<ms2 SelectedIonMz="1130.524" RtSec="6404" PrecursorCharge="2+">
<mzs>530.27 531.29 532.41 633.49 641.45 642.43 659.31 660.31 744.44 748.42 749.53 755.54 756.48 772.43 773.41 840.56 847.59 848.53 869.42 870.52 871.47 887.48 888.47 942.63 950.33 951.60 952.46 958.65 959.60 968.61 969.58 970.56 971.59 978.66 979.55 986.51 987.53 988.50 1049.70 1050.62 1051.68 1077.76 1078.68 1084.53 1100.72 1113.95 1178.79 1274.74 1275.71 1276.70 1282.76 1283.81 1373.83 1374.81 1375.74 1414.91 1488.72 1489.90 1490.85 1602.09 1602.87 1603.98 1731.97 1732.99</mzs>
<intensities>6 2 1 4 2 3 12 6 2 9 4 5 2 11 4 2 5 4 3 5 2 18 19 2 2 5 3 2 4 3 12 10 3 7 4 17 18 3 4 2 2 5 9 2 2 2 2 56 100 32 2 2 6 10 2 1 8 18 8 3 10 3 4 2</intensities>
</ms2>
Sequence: (+57.02)-ASENAEIDVPQAMVDTELDR
Probability correct: 0.60
Alternatives: ASE(+57.02)NAEIDVPQAMVDTELDR [0.10]
The peaks do not settle the modification site.
Precursor neutral mass: 2259.033 Da
Annotated peaks, taking the likeliest candidate:
- b(5), 530.27
- b(5) M+1, 531.29
- y(5), 633.49
- b(6)-H2O, 641.45
- b(6)-NH3, 642.43
- b(6), 659.31
- b(6) M+1, 660.31
- y(6), 748.42
- y(6) M+1, 749.53
- b(7)-NH3, 755.54
- b(7)-NH3 M+1, 756.48
- b(7), 772.43
- b(7) M+1, 773.41
- y(7), 847.59
- b(8)-H2O, 869.42
- b(8)-NH3, 870.52
- b(8)-NH3 M+1, 871.47
- b(8), 887.48
- b(9)-H2O, 968.61
- b(9)-NH3, 969.58
- y(8), 978.66
- y(8) M+1, 979.55
- b(9), 986.51
- y(9), 1049.70
- y(9) M+1, 1050.62
- y(11), 1274.74
- b(12), 1282.76
- y(12), 1373.83
- y(13), 1488.72

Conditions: The biological material was derived from Bacillus subtilis subsp. subtilis str. 168. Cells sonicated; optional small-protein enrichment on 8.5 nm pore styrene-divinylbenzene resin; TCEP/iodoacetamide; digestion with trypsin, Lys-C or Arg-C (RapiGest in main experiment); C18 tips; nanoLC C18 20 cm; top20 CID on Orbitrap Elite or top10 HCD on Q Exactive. Experimental condition: strain: 168 trp+; material: cells; extract: trypsin digest; method: LTQ Orbitrap Elite, CID. Protease: trypsin. Ions fragmented via CID. The fragment scans are low resolution (about ±0.5 m/z).